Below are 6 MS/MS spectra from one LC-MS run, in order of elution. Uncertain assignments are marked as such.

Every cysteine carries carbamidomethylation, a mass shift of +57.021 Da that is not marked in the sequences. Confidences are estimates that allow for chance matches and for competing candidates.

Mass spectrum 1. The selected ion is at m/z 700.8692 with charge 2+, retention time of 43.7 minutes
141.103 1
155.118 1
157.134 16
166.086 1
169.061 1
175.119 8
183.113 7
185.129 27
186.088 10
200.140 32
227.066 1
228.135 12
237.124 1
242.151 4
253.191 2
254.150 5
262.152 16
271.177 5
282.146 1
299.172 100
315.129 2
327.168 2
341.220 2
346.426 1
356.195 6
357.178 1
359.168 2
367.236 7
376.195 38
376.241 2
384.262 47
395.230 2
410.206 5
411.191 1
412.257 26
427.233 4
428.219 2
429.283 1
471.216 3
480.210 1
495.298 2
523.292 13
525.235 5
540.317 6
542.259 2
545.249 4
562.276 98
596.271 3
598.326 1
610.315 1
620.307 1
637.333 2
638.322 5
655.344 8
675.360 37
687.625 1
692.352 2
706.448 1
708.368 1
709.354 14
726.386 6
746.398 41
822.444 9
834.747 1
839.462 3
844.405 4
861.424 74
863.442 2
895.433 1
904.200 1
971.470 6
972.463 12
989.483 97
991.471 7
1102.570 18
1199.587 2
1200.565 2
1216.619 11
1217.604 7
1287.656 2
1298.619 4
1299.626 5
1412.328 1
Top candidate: IANIQDAIWNSR (99%)
Fragment ions: [(157.13, "a2"), (175.12, "y1"), (185.13, "b2"), (186.09, "int(AN)"), (200.14, "int(NI-CO)"), (228.14, "int(NI)"), (242.15, "int(IQ)"), (262.15, "y2"), (271.18, "a3"), (282.15, "b3-NH3"), (299.17, "b3"), (315.13, "int(QDA)"), (356.20, "int(NIQ)"), (357.18, "int(IQD)"), (359.17, "y3-NH3"), (376.20, "y3"), (384.26, "a4"), (395.23, "b4-NH3"), (412.26, "b4"), (427.23, "int(ANIQ)"), (523.29, "b5-NH3"), (540.32, "b5"), (545.25, "y4-NH3"), (562.28, "y4"), (637.33, "b6-H2O"), (638.32, "b6-NH3"), (655.34, "b6"), (675.36, "y5"), (692.35, "precursor-NH3++"), (708.37, "b7-H2O"), (709.35, "b7-NH3"), (726.39, "b7"), (746.40, "y6"), (822.44, "b8-NH3"), (839.46, "b8"), (844.41, "y7-NH3"), (861.42, "y7"), (971.47, "y8-H2O"), (972.46, "y8-NH3"), (989.48, "y8"), (1102.57, "y9"), (1199.59, "y10-NH3"), (1216.62, "y10"), (1287.66, "y11")]

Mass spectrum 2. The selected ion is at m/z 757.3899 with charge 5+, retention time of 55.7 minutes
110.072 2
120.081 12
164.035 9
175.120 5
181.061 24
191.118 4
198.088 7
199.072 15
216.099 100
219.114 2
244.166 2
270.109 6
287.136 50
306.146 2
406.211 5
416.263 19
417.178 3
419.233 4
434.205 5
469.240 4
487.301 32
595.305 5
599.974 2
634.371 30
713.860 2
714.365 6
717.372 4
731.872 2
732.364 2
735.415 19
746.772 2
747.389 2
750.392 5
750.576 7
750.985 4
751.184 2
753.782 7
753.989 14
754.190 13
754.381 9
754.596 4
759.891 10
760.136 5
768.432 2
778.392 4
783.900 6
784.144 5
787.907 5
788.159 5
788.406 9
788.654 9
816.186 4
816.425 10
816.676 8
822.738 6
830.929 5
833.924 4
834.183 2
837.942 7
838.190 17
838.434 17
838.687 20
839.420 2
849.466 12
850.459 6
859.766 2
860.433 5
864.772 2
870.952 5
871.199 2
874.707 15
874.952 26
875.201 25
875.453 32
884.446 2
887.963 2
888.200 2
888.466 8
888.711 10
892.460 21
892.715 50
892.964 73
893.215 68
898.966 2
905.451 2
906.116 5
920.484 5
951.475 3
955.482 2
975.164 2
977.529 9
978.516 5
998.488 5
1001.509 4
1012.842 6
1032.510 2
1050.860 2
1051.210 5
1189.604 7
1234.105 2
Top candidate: SQAFSLILAHHIMGAGFGFHNIKDPDQNTFAGLAR at M+1 (85%)
Fragment ions: [(110.07, "H immonium"), (120.08, "F immonium"), (175.12, "y1"), (198.09, "b2-H2O"), (199.07, "b2-NH3"), (216.10, "b2"), (270.11, "b3-NH3"), (287.14, "b3"), (306.15, "int(AFS)"), (406.21, "a4"), (416.26, "y4"), (417.18, "b4-NH3"), (419.23, "int(AFSL)"), (434.21, "b4"), (487.30, "y5"), (595.31, "y11++"), (634.37, "y6"), (735.42, "y7"), (753.78, "precursor-NH3^5"), (753.99, "precursor-NH3^5 13C"), (754.19, "precursor-NH3^5 13C2"), (778.39, "y22+++"), (849.47, "y8"), (859.77, "y24+++"), (898.97, "y16++"), (905.45, "y25+++"), (977.53, "y9"), (1189.60, "y11")]

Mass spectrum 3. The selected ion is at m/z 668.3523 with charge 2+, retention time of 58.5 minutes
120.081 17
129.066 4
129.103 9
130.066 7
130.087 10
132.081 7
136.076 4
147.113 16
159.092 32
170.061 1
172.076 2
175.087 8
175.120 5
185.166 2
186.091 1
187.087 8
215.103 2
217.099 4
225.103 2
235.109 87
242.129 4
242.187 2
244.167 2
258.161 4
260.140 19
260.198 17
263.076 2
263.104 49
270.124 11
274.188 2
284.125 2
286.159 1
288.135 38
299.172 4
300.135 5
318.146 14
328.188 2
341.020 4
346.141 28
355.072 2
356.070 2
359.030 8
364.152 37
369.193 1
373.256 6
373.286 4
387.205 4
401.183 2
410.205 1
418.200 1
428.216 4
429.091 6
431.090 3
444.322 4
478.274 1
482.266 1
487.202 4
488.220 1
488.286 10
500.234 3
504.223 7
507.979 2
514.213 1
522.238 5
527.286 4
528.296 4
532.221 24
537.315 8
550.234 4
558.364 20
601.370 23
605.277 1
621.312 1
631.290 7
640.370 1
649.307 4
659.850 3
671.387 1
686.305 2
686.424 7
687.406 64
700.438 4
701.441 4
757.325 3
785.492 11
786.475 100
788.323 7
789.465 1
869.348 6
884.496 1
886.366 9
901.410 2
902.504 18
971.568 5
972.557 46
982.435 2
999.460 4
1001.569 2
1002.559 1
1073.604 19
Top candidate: DFTWVQ[Deamidated]NALLK (98%)
Fragment ions: [(120.08, "F immonium"), (129.10, "y1-H2O"), (130.09, "y1-NH3"), (147.11, "y1"), (159.09, "W immonium"), (235.11, "a2"), (242.19, "y2-H2O"), (260.14, "int(TW-CO)"), (260.20, "y2"), (263.10, "b2"), (270.12, "int(TW-H2O)"), (288.14, "int(TW)"), (299.17, "int(NAL)"), (346.14, "b3-H2O"), (364.15, "b3"), (369.19, "int(TWV-H2O)"), (373.29, "y3"), (387.21, "int(TWV)"), (428.22, "int(Q[Deamidated]NAL)"), (444.32, "y4"), (522.24, "a4"), (528.30, "y9-H2O++"), (532.22, "b4-H2O"), (550.23, "b4"), (558.36, "y5"), (631.29, "b5-H2O"), (649.31, "b5"), (687.41, "y6"), (786.48, "y7"), (972.56, "y8"), (1073.60, "y9")]

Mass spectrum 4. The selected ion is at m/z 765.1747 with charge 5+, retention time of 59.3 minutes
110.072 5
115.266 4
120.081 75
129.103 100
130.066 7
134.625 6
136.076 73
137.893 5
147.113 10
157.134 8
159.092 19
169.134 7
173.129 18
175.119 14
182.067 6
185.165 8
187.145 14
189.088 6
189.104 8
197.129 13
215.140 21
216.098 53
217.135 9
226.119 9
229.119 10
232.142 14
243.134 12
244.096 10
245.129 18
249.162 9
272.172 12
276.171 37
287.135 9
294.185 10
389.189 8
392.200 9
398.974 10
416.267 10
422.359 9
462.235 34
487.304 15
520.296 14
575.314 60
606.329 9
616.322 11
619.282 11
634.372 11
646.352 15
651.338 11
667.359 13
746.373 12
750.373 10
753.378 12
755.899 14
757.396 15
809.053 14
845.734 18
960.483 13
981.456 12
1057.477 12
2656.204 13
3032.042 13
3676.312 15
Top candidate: FKPFFPYQTLQGFEEDEEHIHIQQWALTEGR at M+1 (80%)
Fragment ions: [(110.07, "H immonium"), (120.08, "F immonium"), (136.08, "Y immonium"), (159.09, "W immonium"), (175.12, "y1"), (232.14, "y2"), (276.17, "b2"), (392.20, "int(PFF)"), (462.24, "y4"), (520.30, "b4"), (575.31, "y5"), (616.32, "y15+++"), (646.35, "y6"), (667.36, "b5"), (960.48, "y8")]

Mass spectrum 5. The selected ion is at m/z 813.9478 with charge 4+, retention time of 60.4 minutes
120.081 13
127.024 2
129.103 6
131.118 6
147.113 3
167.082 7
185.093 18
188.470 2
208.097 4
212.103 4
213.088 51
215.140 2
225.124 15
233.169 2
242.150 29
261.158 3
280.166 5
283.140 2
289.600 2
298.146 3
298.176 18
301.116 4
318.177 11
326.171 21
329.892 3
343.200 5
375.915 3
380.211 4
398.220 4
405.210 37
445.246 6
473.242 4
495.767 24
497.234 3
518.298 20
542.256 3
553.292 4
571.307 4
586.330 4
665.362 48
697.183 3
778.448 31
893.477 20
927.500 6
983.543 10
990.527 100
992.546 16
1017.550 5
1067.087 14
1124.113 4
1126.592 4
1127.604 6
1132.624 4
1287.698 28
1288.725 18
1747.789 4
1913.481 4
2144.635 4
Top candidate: LQTLDLRDNALTTIHFIPSIPDIFLSGNK (90%)
Fragment ions: [(120.08, "F immonium"), (129.10, "y1-H2O"), (147.11, "y1"), (167.08, "int(PS-H2O)"), (185.09, "int(PS)"), (213.09, "int(PD)"), (215.14, "int(TL)"), (225.12, "b2-NH3"), (242.15, "b2"), (261.16, "y2"), (280.17, "int(IPS-H2O)"), (298.18, "int(IPS)"), (301.12, "int(DNA)"), (318.18, "y3"), (326.17, "b3-NH3"), (343.20, "b3"), (398.22, "int(IHF)"), (405.21, "y4"), (445.25, "int(FIPS)"), (473.24, "int(PDIF)"), (495.77, "y9++"), (518.30, "y5"), (571.31, "b5"), (665.36, "y6"), (778.45, "y7"), (893.48, "y8"), (983.54, "b17++"), (990.53, "y9"), (1287.70, "y12")]

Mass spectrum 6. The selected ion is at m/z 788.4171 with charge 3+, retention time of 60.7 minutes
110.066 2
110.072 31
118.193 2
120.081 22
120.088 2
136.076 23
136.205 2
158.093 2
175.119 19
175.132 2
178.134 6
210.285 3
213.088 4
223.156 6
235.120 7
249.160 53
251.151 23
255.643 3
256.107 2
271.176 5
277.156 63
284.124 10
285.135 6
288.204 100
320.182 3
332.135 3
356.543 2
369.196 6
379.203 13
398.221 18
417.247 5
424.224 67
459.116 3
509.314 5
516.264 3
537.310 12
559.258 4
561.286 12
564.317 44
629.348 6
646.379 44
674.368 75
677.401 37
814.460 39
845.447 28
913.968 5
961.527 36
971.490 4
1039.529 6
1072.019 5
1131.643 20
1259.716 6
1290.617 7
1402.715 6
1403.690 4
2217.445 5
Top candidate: IYFLHPDAFQGLFHLFELR (99%)
Fragment ions: [(110.07, "H immonium"), (120.08, "F immonium"), (136.08, "Y immonium"), (158.09, "y1-NH3"), (175.12, "y1"), (213.09, "int(PD)"), (223.16, "int(LH-CO)"), (235.12, "int(HP)"), (249.16, "a2"), (251.15, "int(LH)"), (271.18, "y2-NH3"), (277.16, "b2"), (284.12, "int(PDA)"), (285.14, "int(FH)"), (288.20, "y2"), (398.22, "int(FLH)"), (417.25, "y3"), (424.22, "b3"), (509.31, "a4"), (537.31, "b4"), (561.29, "int(YFLH)"), (564.32, "y4"), (674.37, "b5"), (677.40, "y5"), (814.46, "y6"), (845.45, "y14++"), (913.97, "y15++"), (961.53, "y7"), (1131.64, "y9"), (1402.72, "b12")]

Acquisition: The sample was obtained from Homo sapiens. The proteins underwent trypsin digestion. Dissociation method: HCD.